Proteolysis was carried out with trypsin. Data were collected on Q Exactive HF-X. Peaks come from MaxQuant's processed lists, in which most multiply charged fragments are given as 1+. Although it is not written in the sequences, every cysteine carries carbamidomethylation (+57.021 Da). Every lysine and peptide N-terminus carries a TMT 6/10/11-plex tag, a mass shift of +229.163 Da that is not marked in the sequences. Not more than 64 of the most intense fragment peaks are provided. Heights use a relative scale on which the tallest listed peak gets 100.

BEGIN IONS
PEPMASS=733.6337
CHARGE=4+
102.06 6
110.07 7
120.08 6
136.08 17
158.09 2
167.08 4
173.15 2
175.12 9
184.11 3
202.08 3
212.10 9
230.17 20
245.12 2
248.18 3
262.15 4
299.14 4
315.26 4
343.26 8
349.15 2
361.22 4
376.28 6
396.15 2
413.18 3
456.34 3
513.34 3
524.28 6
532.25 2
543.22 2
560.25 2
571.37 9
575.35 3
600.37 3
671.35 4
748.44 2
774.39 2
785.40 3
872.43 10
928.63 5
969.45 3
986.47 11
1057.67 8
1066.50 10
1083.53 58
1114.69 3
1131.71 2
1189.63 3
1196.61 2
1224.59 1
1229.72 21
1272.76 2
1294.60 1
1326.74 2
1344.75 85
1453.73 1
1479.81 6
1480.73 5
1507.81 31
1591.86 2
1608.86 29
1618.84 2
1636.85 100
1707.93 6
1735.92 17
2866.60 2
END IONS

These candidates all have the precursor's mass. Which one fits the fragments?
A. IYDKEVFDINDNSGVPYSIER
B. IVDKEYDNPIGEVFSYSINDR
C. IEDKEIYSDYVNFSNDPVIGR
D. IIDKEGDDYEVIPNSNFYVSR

It is D, IIDKEGDDYEVIPNSNFYVSR. Matched b and y ions by option: 2 for A, 2 for B, 2 for C and 21 for D.

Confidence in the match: firm
Peaks accounted for:
102.06,Imm-E
120.08,Imm-F
136.08,Imm-Y
158.09,y1-NH3
175.12,y1
184.11,internal PN-CO
202.08,internal NS
212.10,internal PN
230.17,cleaved tag
245.12,y2-NH3
262.15,y2
299.14,internal PNS
315.26,a1
343.26,b1
349.15,internal SNF
361.22,y3
413.18,internal PNSN
456.34,b2
524.28,y4
560.25,internal PNSNF
571.37,b3
671.35,y5
785.40,y6
872.43,y7
928.63,b4
969.45,y8-NH3
986.47,y8
1057.67,b5
1066.50,y9-NH3
1083.53,y9
1114.69,b6
1196.61,y10
1229.72,b7
1326.74,b8-H2O
1344.75,b8
1479.81,a9
1507.81,b9
1608.86,a10
1618.84,b10-H2O
1636.85,b10
1707.93,a11
1735.92,b11